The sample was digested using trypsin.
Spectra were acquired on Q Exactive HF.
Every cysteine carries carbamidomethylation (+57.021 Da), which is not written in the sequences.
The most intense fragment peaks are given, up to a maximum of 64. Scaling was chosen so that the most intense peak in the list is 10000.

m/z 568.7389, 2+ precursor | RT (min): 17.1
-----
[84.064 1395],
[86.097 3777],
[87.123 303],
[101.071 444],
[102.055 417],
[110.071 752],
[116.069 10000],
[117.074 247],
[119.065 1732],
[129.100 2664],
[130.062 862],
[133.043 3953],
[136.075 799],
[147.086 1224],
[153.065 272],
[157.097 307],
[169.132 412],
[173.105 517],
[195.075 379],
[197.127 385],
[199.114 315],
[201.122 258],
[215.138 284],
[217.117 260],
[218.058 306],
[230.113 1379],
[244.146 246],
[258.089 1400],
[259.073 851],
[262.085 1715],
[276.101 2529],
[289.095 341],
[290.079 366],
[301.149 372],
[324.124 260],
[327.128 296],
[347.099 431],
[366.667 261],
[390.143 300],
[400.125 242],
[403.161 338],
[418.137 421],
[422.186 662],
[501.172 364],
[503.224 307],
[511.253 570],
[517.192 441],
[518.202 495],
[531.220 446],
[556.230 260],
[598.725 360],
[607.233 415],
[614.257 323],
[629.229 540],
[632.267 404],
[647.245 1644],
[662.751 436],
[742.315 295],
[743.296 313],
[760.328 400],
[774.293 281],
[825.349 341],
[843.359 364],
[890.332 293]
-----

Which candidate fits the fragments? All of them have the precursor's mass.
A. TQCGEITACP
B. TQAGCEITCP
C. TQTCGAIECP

B, that is, TQAGCEITCP. Per candidate, the matched b and y ions number 4 for A, 7 for B and 3 for C.

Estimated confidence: confident, 99%
Peak identities: 86.097 = Imm-L/I; 101.071 = Imm-Q; 102.055 = Imm-E; 116.069 = y1; 117.074 = y1 iso1; 133.043 = Imm-C(cam); 197.127 = int(IT-H2O); 215.138 = int(IT); 218.058 = int(GC); 230.113 = b2; 258.089 = y2-H2O; 262.085 = int(TC); 276.101 = y2; 289.095 = int(AGC); 290.079 = int(CE); 301.149 = b3; 347.099 = int(GCE); 403.161 = int(CEI); 418.137 = int(AGCE); 501.172 = b5-NH3; 518.202 = b5; 629.229 = b6-H2O; 647.245 = b6; 742.315 = b7-H2O; 743.296 = b7-NH3; 760.328 = b7; 843.359 = b8-H2O